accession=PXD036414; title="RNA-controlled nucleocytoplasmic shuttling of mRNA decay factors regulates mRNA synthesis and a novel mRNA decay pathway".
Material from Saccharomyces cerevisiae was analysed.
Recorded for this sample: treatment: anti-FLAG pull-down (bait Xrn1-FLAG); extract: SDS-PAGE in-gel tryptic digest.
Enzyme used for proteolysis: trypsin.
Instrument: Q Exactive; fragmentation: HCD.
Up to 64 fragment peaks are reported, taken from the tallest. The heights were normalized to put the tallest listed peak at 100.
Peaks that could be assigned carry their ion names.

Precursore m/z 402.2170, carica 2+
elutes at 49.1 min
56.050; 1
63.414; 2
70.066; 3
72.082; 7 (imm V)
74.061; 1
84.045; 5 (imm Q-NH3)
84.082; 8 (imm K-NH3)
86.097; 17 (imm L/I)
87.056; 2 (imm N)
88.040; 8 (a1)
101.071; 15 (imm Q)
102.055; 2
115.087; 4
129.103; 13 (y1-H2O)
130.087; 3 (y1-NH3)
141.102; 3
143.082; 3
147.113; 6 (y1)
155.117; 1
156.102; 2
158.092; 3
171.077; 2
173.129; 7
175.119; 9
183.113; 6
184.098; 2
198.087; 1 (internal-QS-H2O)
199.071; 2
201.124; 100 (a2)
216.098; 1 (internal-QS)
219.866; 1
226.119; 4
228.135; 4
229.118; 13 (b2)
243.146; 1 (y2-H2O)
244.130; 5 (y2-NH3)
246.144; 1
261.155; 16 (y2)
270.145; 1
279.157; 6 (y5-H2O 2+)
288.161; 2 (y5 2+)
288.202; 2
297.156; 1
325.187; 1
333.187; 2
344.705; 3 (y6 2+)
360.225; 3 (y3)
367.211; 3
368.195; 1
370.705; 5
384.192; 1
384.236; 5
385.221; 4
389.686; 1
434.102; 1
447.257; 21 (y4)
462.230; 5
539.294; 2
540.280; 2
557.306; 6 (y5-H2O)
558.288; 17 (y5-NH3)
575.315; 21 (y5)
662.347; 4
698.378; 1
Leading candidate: DLQSVNK (99%)
Mods: none
Chemical formula: C33H58N10O13
Bond coverage: 6 of 6
Protein: Nucleolar protein 12 (NOP12, Q08208)
Organism: Saccharomyces cerevisiae
Measured neutral mass: 802.419 Da